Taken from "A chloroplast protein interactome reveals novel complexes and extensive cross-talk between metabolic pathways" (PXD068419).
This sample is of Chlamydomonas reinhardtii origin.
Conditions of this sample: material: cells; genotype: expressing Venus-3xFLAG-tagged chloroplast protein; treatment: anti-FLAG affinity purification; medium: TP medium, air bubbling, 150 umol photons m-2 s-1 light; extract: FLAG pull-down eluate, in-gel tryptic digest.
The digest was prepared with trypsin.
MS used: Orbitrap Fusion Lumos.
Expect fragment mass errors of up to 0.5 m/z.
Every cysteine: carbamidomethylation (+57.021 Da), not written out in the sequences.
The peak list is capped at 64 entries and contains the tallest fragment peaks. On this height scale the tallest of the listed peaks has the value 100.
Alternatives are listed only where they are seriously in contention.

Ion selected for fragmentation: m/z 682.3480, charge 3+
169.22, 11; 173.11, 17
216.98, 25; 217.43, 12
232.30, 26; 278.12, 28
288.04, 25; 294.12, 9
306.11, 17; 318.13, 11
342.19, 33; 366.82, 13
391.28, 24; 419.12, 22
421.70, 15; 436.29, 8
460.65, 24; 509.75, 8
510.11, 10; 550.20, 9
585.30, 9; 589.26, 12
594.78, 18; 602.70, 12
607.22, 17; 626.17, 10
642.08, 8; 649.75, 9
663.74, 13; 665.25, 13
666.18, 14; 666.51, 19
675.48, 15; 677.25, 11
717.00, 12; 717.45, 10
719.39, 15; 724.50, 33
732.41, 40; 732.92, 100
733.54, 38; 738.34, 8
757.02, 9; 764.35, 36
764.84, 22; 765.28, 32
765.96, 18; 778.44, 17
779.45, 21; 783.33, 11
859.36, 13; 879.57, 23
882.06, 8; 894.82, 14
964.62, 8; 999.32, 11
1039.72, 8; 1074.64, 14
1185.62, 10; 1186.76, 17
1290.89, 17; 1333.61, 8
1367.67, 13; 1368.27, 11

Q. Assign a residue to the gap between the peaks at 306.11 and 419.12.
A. Observed difference: 113.01. Matching residue: leucine or isoleucine (L/I). Residue mass: 113.08.

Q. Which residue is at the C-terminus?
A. Arginine (R)

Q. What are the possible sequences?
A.
- SSMIVPPM(ox)IGHTIGVYNGR, probability 99%

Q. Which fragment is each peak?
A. y2 at 232.30, a3 at 278.12, b3 at 306.11, a4 at 391.28, b4 at 419.12, y14^3 at 510.11, y6 at 665.25, b14^2 at 719.39, y14^2 at 764.35, y7 at 778.44, b8 at 859.36, y8 at 879.57, y11 at 1186.76, y12 at 1333.61

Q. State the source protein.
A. Small ribosomal subunit protein uS19c (rps19, P59776), residues 37 to 55.

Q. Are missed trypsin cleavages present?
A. Zero.